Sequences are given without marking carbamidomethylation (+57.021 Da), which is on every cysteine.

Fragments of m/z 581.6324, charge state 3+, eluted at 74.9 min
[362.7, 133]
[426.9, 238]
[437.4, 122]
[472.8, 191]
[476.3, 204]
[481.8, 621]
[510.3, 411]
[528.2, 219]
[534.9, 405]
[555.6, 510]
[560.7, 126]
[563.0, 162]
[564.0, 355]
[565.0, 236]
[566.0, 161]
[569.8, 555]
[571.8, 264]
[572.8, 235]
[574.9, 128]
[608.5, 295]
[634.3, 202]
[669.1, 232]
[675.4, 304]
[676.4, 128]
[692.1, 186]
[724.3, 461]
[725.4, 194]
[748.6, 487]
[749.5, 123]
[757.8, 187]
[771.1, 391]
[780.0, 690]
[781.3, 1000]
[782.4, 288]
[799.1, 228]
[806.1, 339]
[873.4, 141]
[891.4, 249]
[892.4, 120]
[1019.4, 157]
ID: AITEIFSEAGFTDITK [probable, 90%]
Molecular formula: C79H123N17O27 | Cleavages seen: 10 of 15 | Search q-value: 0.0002 | Residues whose order the peaks leave open: A1-I2, T3-I5, S7-E8, F11-T12
Explained peaks:
m/z 362.7: y6 2+
m/z 426.9: y8 2+
m/z 437.4: b8-H2O 2+
m/z 472.8: b9-H2O 2+
m/z 476.3: y4
m/z 481.8: b9 2+
m/z 510.3: b10 2+
m/z 528.2: b5
m/z 534.9: y10 2+
m/z 608.5: y11 2+
m/z 634.3: b12 2+
m/z 675.4: b6
m/z 676.4: b6 isotope
m/z 692.1: b13 2+
m/z 724.3: y6
m/z 725.4: y6 isotope
m/z 748.6: b14 2+
m/z 780.0: y14 2+
m/z 781.3: y7
m/z 782.4: y7 isotope
m/z 799.1: b15 2+
m/z 873.4: b8-H2O
m/z 891.4: b8
m/z 892.4: b8 isotope
m/z 1019.4: b10

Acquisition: The proteins were cleaved with trypsin. The fragmentation method was CID. Expect fragment mass errors of up to 0.5 m/z.